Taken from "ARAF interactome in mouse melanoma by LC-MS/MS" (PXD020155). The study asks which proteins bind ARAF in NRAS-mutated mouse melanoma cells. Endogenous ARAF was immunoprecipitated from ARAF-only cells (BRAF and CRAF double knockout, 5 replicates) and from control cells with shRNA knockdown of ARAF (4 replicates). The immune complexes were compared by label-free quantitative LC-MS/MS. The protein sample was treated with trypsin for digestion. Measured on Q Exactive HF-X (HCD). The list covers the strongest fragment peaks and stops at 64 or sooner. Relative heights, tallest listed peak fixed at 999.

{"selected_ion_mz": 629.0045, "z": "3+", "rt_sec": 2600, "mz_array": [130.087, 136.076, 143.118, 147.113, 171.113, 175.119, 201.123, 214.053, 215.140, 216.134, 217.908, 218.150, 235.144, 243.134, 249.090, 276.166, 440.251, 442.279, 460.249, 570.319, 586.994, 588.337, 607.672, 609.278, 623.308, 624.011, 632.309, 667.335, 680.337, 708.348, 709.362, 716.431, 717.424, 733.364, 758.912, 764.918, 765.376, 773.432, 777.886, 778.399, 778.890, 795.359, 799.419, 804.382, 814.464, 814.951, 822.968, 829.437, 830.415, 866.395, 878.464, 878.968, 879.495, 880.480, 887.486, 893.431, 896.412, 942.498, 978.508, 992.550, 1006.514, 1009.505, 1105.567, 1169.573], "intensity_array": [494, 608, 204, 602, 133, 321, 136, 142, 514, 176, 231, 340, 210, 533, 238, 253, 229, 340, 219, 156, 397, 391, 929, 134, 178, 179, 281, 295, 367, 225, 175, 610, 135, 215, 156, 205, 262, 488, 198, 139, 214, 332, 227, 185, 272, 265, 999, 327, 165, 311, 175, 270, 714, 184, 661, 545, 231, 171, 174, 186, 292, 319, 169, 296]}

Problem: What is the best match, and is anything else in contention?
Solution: GM[Oxidation]FRTVGQLYKEQLAK
Probability: 99%

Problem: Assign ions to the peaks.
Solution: y1-NH3 130.087; imm(Y) 136.076; y1 147.113; y2-NH3 201.123; y2 218.150; y7++ 440.251; y5-H2O 570.319; y5 588.337; precursor-CH4SO+++ 607.672; b5 609.278; b6 708.348; y6 716.431; b7 765.376; b13++ 777.886; b8-CH4SO 829.437; y7 879.495; b8 893.431; b9 1006.514; b10 1169.573

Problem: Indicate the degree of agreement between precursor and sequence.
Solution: Calc. m/z 629.0049, error -0.6 ppm.

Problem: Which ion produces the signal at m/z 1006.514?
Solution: The signal at m/z 1006.514 is annotated b9: the first 9 residues (GMFRTVGQL), charge 1+.

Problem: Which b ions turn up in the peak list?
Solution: b5, b6, b7, b8, b9, b10 and b13.